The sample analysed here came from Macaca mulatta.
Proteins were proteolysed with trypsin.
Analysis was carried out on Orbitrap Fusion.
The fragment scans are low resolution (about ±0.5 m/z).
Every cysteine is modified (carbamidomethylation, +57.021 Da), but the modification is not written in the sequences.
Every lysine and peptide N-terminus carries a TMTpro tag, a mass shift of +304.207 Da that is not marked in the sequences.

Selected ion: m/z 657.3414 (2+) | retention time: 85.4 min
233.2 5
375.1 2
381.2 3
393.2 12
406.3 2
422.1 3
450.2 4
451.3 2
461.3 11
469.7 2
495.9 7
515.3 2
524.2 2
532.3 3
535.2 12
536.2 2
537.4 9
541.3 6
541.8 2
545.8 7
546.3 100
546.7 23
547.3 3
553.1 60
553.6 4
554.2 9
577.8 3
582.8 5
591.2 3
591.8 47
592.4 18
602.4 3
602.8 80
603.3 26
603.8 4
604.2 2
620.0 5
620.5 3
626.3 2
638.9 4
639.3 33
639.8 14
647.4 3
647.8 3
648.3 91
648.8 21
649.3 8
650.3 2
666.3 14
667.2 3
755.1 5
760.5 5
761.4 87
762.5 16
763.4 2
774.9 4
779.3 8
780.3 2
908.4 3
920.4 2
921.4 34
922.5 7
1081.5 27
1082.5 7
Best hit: TEIICCTL
Certainty: 0.99
Close rivals: -
Mods: only the fixed ones | Precursor error: -0.7 ppm | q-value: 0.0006 | Cleavage: one end was not made by the enzyme | Residues the ladder does not order: T7-L8
Assigned peaks: 233.2 [y2] | 393.2 [y3] | 553.1 [y4] | 666.3 [y5] | 779.3 [y6] | 908.4 [y7] | 406.3 [b1] | 535.2 [b2] | 761.4 [b4] | 921.4 [b5] | 1081.5 [b6] | 375.1 [y3-H2O] | 620.5 [a3] | 536.2 [b2 isotope] | 667.2 [y5 isotope] | 762.5 [b4 isotope] | 780.3 [y6 isotope] | 922.5 [b5 isotope] | 1082.5 [b6 isotope]